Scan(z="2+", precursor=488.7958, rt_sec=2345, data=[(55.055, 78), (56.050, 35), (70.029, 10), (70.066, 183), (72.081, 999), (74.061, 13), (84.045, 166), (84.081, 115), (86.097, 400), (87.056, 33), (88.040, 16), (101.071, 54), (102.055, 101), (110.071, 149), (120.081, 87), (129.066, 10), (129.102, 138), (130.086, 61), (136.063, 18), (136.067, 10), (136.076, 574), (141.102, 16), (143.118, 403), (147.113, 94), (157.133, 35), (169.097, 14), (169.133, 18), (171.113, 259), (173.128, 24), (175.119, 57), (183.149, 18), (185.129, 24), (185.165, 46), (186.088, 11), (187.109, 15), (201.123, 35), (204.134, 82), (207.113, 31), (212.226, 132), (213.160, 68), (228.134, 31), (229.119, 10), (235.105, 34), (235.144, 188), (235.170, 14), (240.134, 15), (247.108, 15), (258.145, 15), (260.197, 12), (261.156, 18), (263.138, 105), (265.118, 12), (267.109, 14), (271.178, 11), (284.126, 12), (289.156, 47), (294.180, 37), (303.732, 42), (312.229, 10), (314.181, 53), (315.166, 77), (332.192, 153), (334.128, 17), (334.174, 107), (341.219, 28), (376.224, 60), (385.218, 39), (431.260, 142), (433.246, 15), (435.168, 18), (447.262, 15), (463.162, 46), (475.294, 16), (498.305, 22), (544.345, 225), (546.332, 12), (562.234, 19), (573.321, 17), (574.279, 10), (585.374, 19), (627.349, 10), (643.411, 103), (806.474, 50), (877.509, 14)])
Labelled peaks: {"imm(V)": 72.081, "imm(Y)": 136.076, "a2": 143.118, "imm(L/I)": 86.097, "b2": 171.113, "y5": 544.345, "int YV-CO": 235.144, "imm(Q-NH3)": 84.045, "y3": 332.192, "y4": 431.260, "y1-H2O": 129.102, "imm(K-NH3)": 84.081, "b3": 334.174, "int YV": 263.138, "y6": 643.411, "y1": 147.113, "y2": 204.134, "y3-NH3": 315.166, "int VL": 213.160, "y1-NH3": 130.086, "int YVL": 376.224, "imm(Q)": 101.071, "y3-H2O": 314.181, "y7": 806.474, "int VL-CO": 185.165, "int AY": 235.105, "int VQ": 228.134, "int AY-CO": 207.113, "int LVQ": 341.219, "int YVLV": 475.294, "int AYVL": 447.262, "b4": 433.246, "y2-NH3": 187.109, "y8": 877.509, "b5": 546.332, "int QG": 186.088, "int VLV": 312.229}
Matches:
* VAYVLVQGK, confident
PTMs: none | Elemental formula: C46H77N11O12 | Matched intensity: 76% | Bond coverage: 8 of 8 | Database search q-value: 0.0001

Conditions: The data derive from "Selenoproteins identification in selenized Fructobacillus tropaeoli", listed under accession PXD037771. Organism of origin: Fructobacillus tropaeoli. Sample details: strain: CRL 2034; material: cell-free extract; medium: MRSf; time: 24 h growth; extract: size-exclusion chromatography selenium peak fraction, trypsin digest. The sample was digested using trypsin. Acquisition: HCD on Q Exactive HF.